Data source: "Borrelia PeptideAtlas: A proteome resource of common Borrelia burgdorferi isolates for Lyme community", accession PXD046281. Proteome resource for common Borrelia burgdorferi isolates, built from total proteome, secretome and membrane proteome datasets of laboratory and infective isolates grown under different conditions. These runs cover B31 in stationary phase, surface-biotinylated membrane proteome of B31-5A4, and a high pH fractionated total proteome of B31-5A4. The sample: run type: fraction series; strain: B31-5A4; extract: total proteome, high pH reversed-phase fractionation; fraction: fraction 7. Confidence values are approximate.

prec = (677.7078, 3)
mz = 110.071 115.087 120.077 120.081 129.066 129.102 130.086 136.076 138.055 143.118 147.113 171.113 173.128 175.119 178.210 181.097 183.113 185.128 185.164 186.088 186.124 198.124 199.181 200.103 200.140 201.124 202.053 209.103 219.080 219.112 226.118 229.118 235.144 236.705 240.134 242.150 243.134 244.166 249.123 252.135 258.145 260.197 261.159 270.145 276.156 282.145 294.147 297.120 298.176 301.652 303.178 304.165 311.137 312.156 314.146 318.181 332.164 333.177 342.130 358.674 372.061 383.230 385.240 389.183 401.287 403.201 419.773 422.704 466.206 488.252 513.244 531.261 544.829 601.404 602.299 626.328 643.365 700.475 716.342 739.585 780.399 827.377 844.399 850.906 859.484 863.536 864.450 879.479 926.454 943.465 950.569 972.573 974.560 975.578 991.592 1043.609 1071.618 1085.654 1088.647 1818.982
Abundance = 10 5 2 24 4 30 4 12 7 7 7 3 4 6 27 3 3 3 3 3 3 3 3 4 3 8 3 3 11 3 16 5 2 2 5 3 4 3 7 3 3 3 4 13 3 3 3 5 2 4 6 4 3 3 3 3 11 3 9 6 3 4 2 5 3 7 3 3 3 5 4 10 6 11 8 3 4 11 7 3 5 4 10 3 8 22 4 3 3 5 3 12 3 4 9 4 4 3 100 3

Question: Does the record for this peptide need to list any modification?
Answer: Yes. Modification entry: oxidation on M2.

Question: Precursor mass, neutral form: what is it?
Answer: Subtract 1.00728 from the m/z and multiply the result by 3: 2030.102 Da.

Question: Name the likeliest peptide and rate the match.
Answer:
1. AM[Oxidation]IAQANQVPQYVLSLLR 99%

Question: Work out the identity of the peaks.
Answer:
175.12 y1
401.29 y3
601.40 y5
700.48 y6
863.54 y7
991.59 y8
1088.65 y9
544.83 y9(2+)
219.08 b2
332.16 b3
403.20 b4
531.26 b5
602.30 b6
716.34 b7
844.40 b8
943.47 b9
974.56 y8-17
1071.62 y9-17
513.24 b5-18
780.40 b8-64
827.38 b8-17
879.48 b9-64
304.17 a3
173.13 int(LS-28)
183.11 int(LS-18)
185.13 int(IA)
186.09 int(AN)
198.12 int(PQ-28)
200.10 int(AQ)
201.12 int(LS)
226.12 int(PQ)
314.15 int(QAN)
389.18 int(PQY)
488.25 int(VPQY)
136.08 Imm-Y
975.58 y8-17 iso1

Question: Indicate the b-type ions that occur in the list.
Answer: b2, b3, b4, b5, b6, b7, b8 and b9.

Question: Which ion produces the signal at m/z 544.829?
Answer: m/z 544.829 represents y9(2+), namely the last 9 residues (PQYVLSLLR), charge 2+.

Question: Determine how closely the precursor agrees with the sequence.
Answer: Against the calculated m/z of 677.7067, the error is +1.6 ppm.